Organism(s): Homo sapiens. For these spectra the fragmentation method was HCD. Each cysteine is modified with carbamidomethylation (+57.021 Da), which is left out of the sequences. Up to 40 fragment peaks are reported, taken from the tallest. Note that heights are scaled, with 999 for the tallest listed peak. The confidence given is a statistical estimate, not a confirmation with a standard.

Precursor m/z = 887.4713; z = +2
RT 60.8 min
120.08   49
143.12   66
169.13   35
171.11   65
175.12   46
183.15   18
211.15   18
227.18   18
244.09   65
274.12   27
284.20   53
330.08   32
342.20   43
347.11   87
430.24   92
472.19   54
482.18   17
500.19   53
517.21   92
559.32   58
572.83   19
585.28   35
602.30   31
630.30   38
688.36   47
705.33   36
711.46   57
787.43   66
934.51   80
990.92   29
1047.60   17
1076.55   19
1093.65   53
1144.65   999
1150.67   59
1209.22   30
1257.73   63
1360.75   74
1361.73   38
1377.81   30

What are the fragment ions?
{"175.12": "y1", "559.32": "y5", "688.36": "y6", "787.43": "y7", "934.51": "y8", "1047.60": "y9", "1144.65": "y10", "572.83": "y10^2", "1257.73": "y11", "517.21": "b4", "630.30": "b5", "500.19": "b4-NH3", "602.30": "a5", "183.15": "int. IP-CO", "211.15": "int. IP", "244.09": "int. DQ", "274.12": "int. CI", "120.08": "imm(F)"}

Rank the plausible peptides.
IDQCIPLFVEAALER
Certainty: very strong
Lower-ranked matches: -